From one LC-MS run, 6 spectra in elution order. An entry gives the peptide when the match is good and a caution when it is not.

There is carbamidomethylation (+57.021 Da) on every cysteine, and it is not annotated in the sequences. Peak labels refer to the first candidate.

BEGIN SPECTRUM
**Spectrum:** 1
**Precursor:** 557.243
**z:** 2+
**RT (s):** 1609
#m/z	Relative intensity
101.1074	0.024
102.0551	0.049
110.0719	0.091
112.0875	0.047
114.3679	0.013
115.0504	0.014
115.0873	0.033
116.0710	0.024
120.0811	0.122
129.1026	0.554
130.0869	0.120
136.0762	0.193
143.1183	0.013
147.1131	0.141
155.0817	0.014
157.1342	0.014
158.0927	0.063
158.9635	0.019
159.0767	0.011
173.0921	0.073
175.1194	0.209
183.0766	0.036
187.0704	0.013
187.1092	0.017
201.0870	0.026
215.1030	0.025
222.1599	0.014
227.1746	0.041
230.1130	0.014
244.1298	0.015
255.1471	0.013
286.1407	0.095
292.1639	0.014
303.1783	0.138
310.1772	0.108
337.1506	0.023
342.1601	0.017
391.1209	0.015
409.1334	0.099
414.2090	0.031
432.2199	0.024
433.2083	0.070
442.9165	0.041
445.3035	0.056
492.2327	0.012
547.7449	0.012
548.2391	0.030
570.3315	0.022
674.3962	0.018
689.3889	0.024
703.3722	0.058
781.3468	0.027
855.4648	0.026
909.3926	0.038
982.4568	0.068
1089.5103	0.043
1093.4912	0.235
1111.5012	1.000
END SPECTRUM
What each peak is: no assignments
Ranking: not identified
Neutral mass: 1112.471 Da

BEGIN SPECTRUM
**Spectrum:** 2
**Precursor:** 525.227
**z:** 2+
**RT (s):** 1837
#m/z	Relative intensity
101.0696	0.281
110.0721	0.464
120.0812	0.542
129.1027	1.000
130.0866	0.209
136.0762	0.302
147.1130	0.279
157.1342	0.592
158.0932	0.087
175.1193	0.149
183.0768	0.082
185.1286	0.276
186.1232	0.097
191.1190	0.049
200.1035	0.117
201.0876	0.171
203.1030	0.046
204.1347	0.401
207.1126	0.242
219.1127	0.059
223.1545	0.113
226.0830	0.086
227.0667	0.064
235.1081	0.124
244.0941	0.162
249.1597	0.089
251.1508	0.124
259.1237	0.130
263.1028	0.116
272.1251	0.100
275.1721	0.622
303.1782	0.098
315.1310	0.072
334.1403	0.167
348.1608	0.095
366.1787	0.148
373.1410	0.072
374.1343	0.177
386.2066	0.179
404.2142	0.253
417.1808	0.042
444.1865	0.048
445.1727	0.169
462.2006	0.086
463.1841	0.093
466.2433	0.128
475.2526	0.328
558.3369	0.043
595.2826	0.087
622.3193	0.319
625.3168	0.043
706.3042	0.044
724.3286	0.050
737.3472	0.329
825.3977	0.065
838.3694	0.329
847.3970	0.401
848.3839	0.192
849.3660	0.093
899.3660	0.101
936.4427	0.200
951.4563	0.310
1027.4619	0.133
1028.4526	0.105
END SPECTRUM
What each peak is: no assignments
Ranking: no reliable match
Neutral mass: 1048.439 Da
Seems to contain ions of: LAQDFAEAGK, charge 2, m/z 525.27; its peaks: y(1) 147.1130, b(2) 185.1286, y(2) 204.1347, y(3) 275.1721, y(4) 404.2142, y(5) 475.2526, y(6) 622.3193, y(7) 737.3472, y(9) 936.4427

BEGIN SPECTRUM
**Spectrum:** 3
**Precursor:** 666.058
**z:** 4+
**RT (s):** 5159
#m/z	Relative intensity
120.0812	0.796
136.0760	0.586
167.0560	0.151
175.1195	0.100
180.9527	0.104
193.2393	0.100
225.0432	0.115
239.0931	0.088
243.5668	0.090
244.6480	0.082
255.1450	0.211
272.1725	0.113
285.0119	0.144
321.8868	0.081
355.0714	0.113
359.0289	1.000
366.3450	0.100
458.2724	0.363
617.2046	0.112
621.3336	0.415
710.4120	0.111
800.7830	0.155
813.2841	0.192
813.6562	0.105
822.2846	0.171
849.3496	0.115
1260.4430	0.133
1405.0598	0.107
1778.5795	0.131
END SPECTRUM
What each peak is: no assignments
Ranking: no reliable match
Neutral mass: 2660.203 Da

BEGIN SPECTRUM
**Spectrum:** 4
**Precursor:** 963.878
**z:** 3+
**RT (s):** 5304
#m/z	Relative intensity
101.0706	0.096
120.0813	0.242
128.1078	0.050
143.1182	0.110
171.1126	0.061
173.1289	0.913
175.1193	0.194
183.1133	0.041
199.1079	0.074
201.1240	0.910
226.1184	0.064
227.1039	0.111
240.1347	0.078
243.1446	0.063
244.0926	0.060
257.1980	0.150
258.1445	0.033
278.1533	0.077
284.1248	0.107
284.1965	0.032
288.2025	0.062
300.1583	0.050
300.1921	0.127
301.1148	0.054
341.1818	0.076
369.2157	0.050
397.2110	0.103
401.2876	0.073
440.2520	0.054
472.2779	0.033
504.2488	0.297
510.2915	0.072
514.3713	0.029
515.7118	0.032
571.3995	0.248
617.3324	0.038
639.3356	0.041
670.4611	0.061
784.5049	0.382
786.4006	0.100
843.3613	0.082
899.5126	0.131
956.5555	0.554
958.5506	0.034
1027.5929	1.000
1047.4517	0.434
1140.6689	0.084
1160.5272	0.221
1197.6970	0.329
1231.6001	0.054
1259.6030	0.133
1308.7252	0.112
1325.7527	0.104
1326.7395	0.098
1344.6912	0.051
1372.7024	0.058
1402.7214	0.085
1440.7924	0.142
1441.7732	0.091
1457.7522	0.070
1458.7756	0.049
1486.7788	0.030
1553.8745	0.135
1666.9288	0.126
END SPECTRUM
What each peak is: no assignments
Ranking: not identified
Neutral mass: 2888.612 Da
Seems to contain ions of: TVVTGIEMFNKLLDQGIAGDNVGLLLR, charge 3, m/z 962.87; its peaks: y(1) 175.1193, b(2) 201.1240, y(2) 288.2025, b(3) 300.1921, y(3) 401.2876, y(4) 514.3713, y(6) 670.4611, y(7) 784.5049, y(9) 956.5555, y(10) 1027.5929, y(11) 1140.6689, y(12) 1197.6970, y(13) 1325.7527, y(15) 1553.8745

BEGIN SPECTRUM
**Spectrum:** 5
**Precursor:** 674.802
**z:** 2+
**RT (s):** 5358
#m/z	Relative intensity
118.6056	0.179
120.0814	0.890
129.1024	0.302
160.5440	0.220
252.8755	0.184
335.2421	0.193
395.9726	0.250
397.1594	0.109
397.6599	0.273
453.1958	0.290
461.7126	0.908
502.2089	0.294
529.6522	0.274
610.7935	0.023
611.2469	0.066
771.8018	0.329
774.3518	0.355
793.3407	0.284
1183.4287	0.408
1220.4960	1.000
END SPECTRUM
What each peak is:
  453.1958 y(6) 2+
  1220.4960 y(9)
Ranking:
* KEGENWEWDR [tentative]
Neutral mass: 1347.589 Da

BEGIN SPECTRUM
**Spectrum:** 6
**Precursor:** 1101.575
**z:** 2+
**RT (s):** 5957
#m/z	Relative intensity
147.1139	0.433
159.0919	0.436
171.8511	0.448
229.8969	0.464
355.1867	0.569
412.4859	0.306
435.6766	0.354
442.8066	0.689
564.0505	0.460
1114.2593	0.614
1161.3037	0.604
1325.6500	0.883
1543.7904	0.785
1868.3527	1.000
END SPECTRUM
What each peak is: no assignments
Ranking: not identified
Neutral mass: 2201.135 Da

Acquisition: The sample: material: cell pellet. Enzyme used for proteolysis: trypsin. Which instrument? Q Exactive.